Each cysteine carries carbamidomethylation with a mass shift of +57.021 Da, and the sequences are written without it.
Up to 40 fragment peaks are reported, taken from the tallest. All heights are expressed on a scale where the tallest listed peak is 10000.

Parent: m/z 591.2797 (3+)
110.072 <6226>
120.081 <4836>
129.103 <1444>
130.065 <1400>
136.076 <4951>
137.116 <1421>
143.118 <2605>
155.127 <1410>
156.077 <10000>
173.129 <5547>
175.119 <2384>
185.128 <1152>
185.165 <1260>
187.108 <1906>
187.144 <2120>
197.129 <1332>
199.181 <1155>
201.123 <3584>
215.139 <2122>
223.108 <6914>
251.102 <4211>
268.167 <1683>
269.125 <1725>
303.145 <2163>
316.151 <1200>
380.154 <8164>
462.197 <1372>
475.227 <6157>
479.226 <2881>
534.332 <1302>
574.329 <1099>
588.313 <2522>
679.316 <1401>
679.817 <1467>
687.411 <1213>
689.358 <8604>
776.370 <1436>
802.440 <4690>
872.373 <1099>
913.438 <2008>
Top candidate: ISDVNCAVHLCSLFH
Probability correct: 99%
PTMs: only the fixed ones | Elemental formula: C76H118N22O23S2 | Calculated monoisotopic mass: 1770.8182 Da | Bond coverage: 7 of 14 | Source protein: Regulator of nonsense transcripts 2 (UPF2, Q9HAU5) | Position in protein: 216-230 | Residues the ladder does not order: I1-S2, N5-V8, L10-L13
Peak annotations:
m/z 156.077: y(1)
m/z 110.072: H immonium
m/z 173.129: a(2)
m/z 120.081: F immonium
m/z 201.123: b(2)
m/z 303.145: y(2)
m/z 913.438: y(7)
m/z 679.817: y(11)^2 M+1
m/z 776.370: y(6)
m/z 679.316: y(11)^2
m/z 316.151: b(3)

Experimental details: Sample source (organism): Homo sapiens. Recorded for this sample: material: formalin-fixed paraffin-embedded tumor tissue; clinical group: diffuse large B-cell lymphoma; mixed: patient tumor and super-SILAC cell line standard; extract: tryptic peptides, strong anion exchange fractionation. The spectra were recorded with HCD fragmentation.